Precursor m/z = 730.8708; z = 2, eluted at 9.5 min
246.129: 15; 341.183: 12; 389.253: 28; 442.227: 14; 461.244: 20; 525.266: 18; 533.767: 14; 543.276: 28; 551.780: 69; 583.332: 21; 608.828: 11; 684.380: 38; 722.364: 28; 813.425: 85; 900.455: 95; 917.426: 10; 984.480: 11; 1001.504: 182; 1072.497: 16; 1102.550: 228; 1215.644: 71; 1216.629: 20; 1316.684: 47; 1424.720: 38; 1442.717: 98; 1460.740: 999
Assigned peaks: y3+ at 389.253, y5+ at 583.332, y6+ at 684.380, y7+ at 813.425, y8+ at 900.455, y9+ at 1001.504, y10+ at 1102.550, y10++ at 551.780, y11+ at 1215.644, y12+ at 1316.684, b11+ at 1072.497, y9-NH3+ at 984.480, b4-H2O+ at 341.183, b5-H2O+ at 442.227, b6-H2O+ at 543.276, b10-H2O+ at 917.426, p-NH3++ at 722.364, p+ at 1460.740
Leading candidate: SGTITTSETGHTIR
Est. probability: 99%
Modified residues: none
Monoisotopic mass: 1459.7267 Da
Precursor error: +0.2 ppm
Cleavages seen: 9 of 13
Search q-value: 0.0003

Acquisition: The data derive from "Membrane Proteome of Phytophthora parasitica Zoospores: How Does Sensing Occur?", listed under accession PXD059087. The sample was sourced from Phytophthora nicotianae. Sample conditions: material: zoospore cell body membrane fraction; time: zoospore stage; medium: V8 liquid medium, then 2% water agar for 7 days, zoospores released in water; extract: membrane-enriched (Mem-PER), SDS-PAGE gel band in-gel tryptic digest. The digestion used trypsin. What were the spectra measured on? timsTOF Pro.